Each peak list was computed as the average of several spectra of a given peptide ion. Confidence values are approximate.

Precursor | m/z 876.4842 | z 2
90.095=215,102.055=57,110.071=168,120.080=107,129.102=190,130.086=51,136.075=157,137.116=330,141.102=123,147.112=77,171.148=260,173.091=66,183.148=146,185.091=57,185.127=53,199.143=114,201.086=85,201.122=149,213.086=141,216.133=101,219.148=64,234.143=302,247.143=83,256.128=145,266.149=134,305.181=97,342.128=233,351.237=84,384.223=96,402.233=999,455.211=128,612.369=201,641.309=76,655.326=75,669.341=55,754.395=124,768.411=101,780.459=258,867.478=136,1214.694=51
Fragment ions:
102.055 imm. E
129.102 y1-H2O
130.086 y1-NH3
147.112 y1
171.148 a2
199.143 b2
216.133 y2-H2O
234.143 y2
256.128 int. PAS
266.149 int. PAP
305.181 y3
384.223 y4-H2O
402.233 y4
612.369 y6
768.411 y14-H2O^2
780.459 y8
867.478 parent-H2O^2
Proposed sequence: VVMT[+57.0215]EELLPAPIPASK
ID confidence: very likely
Other possibilities: nothing close
Elemental formula: C79H134N18O24S; Matched intensity: 55%; Source protein: Enterobactin synthase component B (entB, P0ADI4); Location: 200-215; Species: Escherichia coli; Residues whose order the peaks leave open: M3-L8, P9-A10, P11-I12

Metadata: The sample was obtained from Escherichia coli. Fragmentation used: HCD.